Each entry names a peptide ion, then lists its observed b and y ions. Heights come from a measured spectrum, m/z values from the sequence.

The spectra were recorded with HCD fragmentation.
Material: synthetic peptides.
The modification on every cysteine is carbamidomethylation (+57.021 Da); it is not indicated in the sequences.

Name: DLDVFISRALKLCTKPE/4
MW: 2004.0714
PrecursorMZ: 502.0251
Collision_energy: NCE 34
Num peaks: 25
148.06 13 y1
187.11 81 y3 2+
229.12 29 b2
245.11 48 y2
317.65 1 y5 2+
344.15 14 b3
373.21 3 y3
374.19 5 y6 2+
434.91 5 y11 3+
438.24 4 y7 2+
472.61 10 y12 3+
474.26 6 y4
521.63 74 y13 3+
554.65 41 y14 3+
565.81 1 b10 2+
587.66 5 b15 3+
592.99 100 y15 3+
608.35 4 y10 2+
630.69 2 y16 3+
634.29 13 y5
651.86 22 y11 2+
708.41 40 y12 2+
747.37 10 y6
781.94 68 y13 2+
875.47 3 y7

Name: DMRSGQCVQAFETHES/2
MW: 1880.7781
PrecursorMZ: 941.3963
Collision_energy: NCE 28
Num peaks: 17
372.15 43 y3
473.20 29 y4
567.24 6 b10 2+
602.24 13 y5
675.29 5 b6
749.31 12 y6
755.82 5 b13 2+
820.35 9 y7
824.35 45 b14 2+
883.88 66 y15 2+
888.88 100 b15 2+
934.39 16 b8
1062.45 16 b9
1133.48 15 b10
1280.55 13 b11
1409.59 17 b12
1510.64 11 b13

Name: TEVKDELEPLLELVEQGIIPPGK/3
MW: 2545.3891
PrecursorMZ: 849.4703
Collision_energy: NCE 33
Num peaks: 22
147.11 3 y1
204.13 3 y2
256.17 2 y5 2+
301.19 16 y3
398.24 100 y4
511.32 5 y5
577.80 5 b10 2+
634.34 3 b11 2+
640.37 2 y12 2+
681.43 6 y7
698.86 8 b12 2+
753.45 1 y14 2+
755.41 4 b13 2+
815.41 4 b7
938.53 5 y9
944.46 2 b8
962.00 4 b17 2+
1037.60 3 y10
1267.68 2 b11
1279.73 1 y12
1396.72 4 b12
1509.80 2 b13

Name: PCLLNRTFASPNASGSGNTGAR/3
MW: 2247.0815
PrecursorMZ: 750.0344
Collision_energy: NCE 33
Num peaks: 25
175.12 44 y1
258.09 73 b2
303.18 8 y3
371.17 29 b3
404.23 7 y4
428.23 15 b7 2+
501.76 9 b8 2+
537.28 14 b9 2+
544.76 25 y12 2+
575.29 30 y6
580.80 25 b10 2+
662.32 34 y7
719.34 95 y8
806.38 100 y9
855.45 12 b7
877.41 56 y10
939.46 19 y19 2+
991.46 37 y11
996.01 24 y20 2+
1002.52 22 b8
1073.56 24 b9
1076.02 18 y21 2+
1088.51 44 y12
1160.59 51 b10
1175.54 15 y13

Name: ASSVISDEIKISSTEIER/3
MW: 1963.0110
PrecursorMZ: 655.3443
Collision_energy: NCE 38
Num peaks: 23
159.08 17 b2
175.12 26 y1
246.11 4 b3
304.16 5 y2
345.18 4 b4
417.25 12 y3
531.79 10 y9 2+
546.29 6 y4
588.34 2 y10 2+
647.34 10 y5
710.37 5 y12 2+
734.37 24 y6
753.89 19 y13 2+
789.36 1 b8
810.43 16 y14 2+
821.40 100 y7
903.48 1 y16 2+
934.48 92 y8
1062.58 58 y9
1175.66 15 y10
1304.71 5 y11
1419.73 5 y12
1506.76 6 y13

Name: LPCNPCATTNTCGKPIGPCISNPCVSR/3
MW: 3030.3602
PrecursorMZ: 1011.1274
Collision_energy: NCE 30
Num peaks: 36
175.12 3 y1
211.14 15 b2
262.15 7 y2
371.17 17 b3
485.22 49 b4
595.28 4 y10 2+
618.30 23 y5
623.79 8 y11 2+
728.86 48 y13 2+
732.35 12 y6
742.30 4 b6
792.90 4 y14 2+
813.34 11 b7
819.38 23 y7
821.41 12 y15 2+
836.87 3 b15 2+
893.41 7 b16 2+
901.43 7 y16 2+
914.39 7 b8
932.46 3 y8
951.95 4 y17 2+
1008.97 8 y18 2+
1059.50 16 y19 2+
1092.49 13 y9
1110.02 21 y20 2+
1129.48 9 b10
1145.54 23 y21 2+
1189.55 41 y10
1225.56 8 y22 2+
1246.57 68 y11
1274.08 78 y23 2+
1331.10 20 y24 2+
1359.65 8 y12
1411.12 15 y25 2+
1456.70 100 y13
1459.65 7 y26 2+

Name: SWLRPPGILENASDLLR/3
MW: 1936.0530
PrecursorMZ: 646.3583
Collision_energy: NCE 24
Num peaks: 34
175.12 10 y1
274.12 50 b2
288.20 7 y2
387.20 7 b3
394.72 9 y7 2+
397.72 2 b7 2+
401.29 9 y3
454.26 37 b8 2+
459.24 8 y8 2+
510.80 49 b9 2+
515.78 19 y9 2+
516.31 17 y4
543.30 26 b4
575.32 49 b10 2+
603.35 80 y5
632.35 26 b11 2+
640.36 30 b5
667.86 52 b12 2+
674.38 41 y6
697.89 24 y13 2+
711.38 5 b13 2+
768.89 3 b14 2+
775.94 27 y14 2+
788.43 82 y7
794.43 16 b7
825.44 6 b15 2+
832.48 100 y15 2+
881.98 4 b16 2+
907.51 82 b8
917.47 47 y8
925.52 2 y16 2+
1020.60 28 b9
1030.55 13 y9
1149.64 14 b10

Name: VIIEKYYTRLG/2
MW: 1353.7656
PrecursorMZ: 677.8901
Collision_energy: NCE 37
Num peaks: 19
189.12 2 y2
213.16 63 b2
326.24 7 b3
345.22 6 y3
446.27 13 y4
450.75 11 y7 2+
455.29 2 b4
515.27 3 y8 2+
571.81 5 y9 2+
583.83 1 b9 2+
609.34 44 y5
628.36 4 y10 2+
746.44 2 b6
772.40 100 y6
900.49 68 y7
909.51 1 b7
1029.54 73 y8
1142.62 66 y9
1255.70 4 y10

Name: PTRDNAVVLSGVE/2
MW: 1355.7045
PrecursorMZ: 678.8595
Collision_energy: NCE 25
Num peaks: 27
148.06 49 y1
199.11 5 b2
247.13 41 y2
304.15 21 y3
328.16 2 b6 2+
355.21 2 b3
377.70 22 b7 2+
391.18 55 y4
427.23 75 b8 2+
470.24 3 b4
483.77 63 b9 2+
504.27 41 y5
527.29 31 b10 2+
555.80 100 b11 2+
584.28 3 b5
603.33 19 y6
605.33 41 b12 2+
655.32 11 b6
702.40 2 y7
754.38 54 b7
853.45 84 b8
966.54 65 b9
1053.57 29 b10
1110.59 61 b11
1158.61 1 y11
1209.66 8 b12
1259.66 1 y12

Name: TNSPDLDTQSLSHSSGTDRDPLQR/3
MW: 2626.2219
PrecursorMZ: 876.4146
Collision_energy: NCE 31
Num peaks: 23
175.12 12 y1
216.10 49 b2
303.13 15 b3
392.72 4 y6 2+
513.31 100 y4
572.79 3 y10 2+
616.30 8 y11 2+
628.34 2 y5
684.83 6 y12 2+
728.35 20 y13 2+
784.44 7 y6
784.89 10 y14 2+
828.41 29 y15 2+
844.37 1 b8
892.44 16 y16 2+
942.96 55 y17 2+
1000.48 47 y18 2+
1057.02 33 y19 2+
1057.54 26 y9
1114.53 20 y20 2+
1163.06 59 y21 2+
1206.57 21 y22 2+
1231.60 1 y11

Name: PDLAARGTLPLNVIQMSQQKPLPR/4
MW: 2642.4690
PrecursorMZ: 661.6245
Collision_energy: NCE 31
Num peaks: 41
175.12 5 y1
213.09 38 b2
272.17 16 y2
312.68 2 b6 2+
326.17 13 b3
385.26 2 y3
391.71 14 b8 2+
397.21 4 b4
442.58 4 y11 3+
448.25 27 b9 2+
477.28 14 y8 2+
482.31 69 y4
496.78 56 b10 2+
542.80 25 y9 2+
553.32 23 b11 2+
583.67 35 y15 3+
606.83 48 y10 2+
610.34 47 b12 2+
624.35 3 b6
659.88 30 b13 2+
663.37 100 y11 2+
712.91 31 y12 2+
738.46 13 y6
749.76 6 y20 3+
769.93 67 y13 2+
773.44 19 y21 3+
780.45 5 b15 2+
782.42 18 b8
811.14 29 y22 3+
826.47 22 y14 2+
849.48 36 y23 3+
866.52 11 y7
875.00 25 y15 2+
895.50 80 b9
953.55 19 y8
1084.59 21 y9
1105.64 9 b11
1212.65 17 y10
1219.68 12 b12
1318.75 4 b13
1325.74 6 y11